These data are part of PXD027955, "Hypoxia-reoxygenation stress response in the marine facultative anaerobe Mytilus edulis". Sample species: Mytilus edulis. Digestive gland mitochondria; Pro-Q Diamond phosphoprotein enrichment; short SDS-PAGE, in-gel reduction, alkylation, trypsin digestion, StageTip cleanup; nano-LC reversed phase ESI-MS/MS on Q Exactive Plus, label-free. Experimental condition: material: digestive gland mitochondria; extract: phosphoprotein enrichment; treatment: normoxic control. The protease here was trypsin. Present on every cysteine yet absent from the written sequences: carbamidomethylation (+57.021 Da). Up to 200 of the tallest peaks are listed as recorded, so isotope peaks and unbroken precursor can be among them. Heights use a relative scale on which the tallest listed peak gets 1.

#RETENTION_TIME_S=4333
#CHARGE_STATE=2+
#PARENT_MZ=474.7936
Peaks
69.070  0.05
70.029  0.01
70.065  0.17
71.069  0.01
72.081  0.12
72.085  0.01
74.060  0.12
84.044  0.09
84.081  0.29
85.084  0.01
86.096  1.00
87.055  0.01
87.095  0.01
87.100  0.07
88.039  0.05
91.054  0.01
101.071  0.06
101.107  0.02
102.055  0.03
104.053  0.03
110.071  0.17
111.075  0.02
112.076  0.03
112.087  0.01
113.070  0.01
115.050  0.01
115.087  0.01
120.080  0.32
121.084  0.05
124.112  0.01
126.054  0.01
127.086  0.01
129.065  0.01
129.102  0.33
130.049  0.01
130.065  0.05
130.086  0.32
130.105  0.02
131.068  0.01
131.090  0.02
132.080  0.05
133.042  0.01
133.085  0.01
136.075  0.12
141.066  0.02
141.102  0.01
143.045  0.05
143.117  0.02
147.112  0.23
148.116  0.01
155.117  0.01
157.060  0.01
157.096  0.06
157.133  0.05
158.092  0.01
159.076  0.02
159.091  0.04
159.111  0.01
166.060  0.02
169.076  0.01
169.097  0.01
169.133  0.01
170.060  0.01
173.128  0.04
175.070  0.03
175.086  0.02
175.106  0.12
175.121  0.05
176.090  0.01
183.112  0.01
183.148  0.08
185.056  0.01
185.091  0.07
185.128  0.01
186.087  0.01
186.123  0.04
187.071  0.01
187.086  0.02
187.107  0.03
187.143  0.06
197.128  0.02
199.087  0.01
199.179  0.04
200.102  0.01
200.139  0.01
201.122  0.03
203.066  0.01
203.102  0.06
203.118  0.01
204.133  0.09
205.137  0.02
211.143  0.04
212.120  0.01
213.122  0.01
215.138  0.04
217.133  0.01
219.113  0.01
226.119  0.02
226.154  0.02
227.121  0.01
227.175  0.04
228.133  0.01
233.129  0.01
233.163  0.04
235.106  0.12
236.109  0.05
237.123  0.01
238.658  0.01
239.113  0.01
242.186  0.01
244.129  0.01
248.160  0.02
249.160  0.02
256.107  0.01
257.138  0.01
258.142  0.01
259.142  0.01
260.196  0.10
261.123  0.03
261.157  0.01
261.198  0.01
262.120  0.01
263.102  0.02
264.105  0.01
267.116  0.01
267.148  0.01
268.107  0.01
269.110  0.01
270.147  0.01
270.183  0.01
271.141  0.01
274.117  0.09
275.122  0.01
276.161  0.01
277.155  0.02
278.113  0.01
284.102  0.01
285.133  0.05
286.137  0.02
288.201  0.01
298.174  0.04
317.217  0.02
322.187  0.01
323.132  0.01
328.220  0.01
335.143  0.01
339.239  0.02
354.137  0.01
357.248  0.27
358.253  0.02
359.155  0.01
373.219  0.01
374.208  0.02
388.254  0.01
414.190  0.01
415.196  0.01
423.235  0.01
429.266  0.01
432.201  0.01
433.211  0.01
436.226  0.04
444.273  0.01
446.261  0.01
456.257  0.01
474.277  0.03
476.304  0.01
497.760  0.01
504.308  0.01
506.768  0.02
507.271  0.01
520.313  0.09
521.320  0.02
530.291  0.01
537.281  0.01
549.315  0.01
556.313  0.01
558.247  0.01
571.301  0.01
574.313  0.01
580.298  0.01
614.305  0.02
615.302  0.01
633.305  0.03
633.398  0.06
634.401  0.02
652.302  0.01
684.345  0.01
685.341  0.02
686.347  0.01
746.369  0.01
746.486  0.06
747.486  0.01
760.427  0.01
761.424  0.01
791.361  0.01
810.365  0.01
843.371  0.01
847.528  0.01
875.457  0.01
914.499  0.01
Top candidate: TTLLYPIK (99%)
Calculated mass: 947.5692 Da | Precursor mass error: +3.7 ppm | Share of listed intensity explained: 56% | Bond coverage: 7 of 7 | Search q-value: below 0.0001 | Species: Mytilus edulis | Measured neutral mass: 947.573 Da
Fragment assignments: y1 = 147.112 | y2 = 260.196 | y3 = 357.248 | y4 = 520.313 | y5 = 633.398 | y6 = 746.486 | y7 = 847.528 | b2 = 203.102 | b4 = 429.266 | y1-H2O = 129.102 | y1-NH3 = 130.086 | y2-H2O = 242.186 | y3-H2O = 339.239 | b2-H2O = 185.091 | b3-H2O = 298.174 | a1 = 74.060 | a2 = 175.106 | internal-PI-CO = 183.148 | internal-TL-CO = 187.143 | internal-TL-H2O = 197.128 | internal-LL-CO = 199.179 | internal-PI = 211.143 | internal-TL = 215.138 | internal-LL = 227.175 | internal-YP-CO = 233.129 | internal-LY-CO = 249.160 | internal-YP = 261.123 | internal-LY = 277.155 | internal-TLL = 328.220 | internal-LYP = 374.208 | P immonium = 70.065 | K-NH3 immonium = 84.081 | L/I immonium = 86.096 | K immonium = 101.107 | Y immonium = 136.075 | P immonium M+1 = 71.069 | K-NH3 immonium M+1 = 85.084 | L/I immonium M+1 = 87.100 | y1-NH3 M+1 = 131.090 | y1 M+1 = 148.116 | y2 M+1 = 261.198 | y3 M+1 = 358.253 | y4 M+1 = 521.320 | y5 M+1 = 634.401 | y6 M+1 = 747.486